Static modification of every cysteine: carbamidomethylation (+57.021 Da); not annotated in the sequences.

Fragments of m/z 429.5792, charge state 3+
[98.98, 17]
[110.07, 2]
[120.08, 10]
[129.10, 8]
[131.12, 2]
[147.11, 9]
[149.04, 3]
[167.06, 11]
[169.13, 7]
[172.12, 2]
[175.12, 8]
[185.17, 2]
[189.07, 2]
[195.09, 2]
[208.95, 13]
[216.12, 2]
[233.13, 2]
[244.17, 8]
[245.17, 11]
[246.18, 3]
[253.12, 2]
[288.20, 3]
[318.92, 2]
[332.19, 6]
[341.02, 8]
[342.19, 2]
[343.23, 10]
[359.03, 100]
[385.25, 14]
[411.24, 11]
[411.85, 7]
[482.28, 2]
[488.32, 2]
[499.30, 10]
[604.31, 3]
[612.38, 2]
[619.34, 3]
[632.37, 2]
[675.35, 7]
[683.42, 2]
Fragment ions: 175.12 = y1, 288.20 = y2, 385.25 = y3, 499.30 = y4, 612.38 = y5, 683.42 = y6, 253.12 = b4 2+, 604.31 = b5, 675.35 = b6, 482.28 = y4-NH3
Best hit: KGEW(+3.99)VALNPLR
How sure: high
Mods: oxidation to kynurenine on W4
Elemental formula: C58H95N17O16
Matched intensity: 17%
Bond coverage: 7 of 10
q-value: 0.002
Neutral mass: 1285.716 Da
Residues whose order the peaks leave open: K1-W4

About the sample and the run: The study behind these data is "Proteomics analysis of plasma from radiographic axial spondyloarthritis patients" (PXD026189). The analysed material came from Homo sapiens. Experimental condition: material: depleted plasma; treatment: adalimumab; clinical group: axial spondyloarthritis, responder. Proteolysis was carried out with trypsin. Recorded on Q Exactive HF.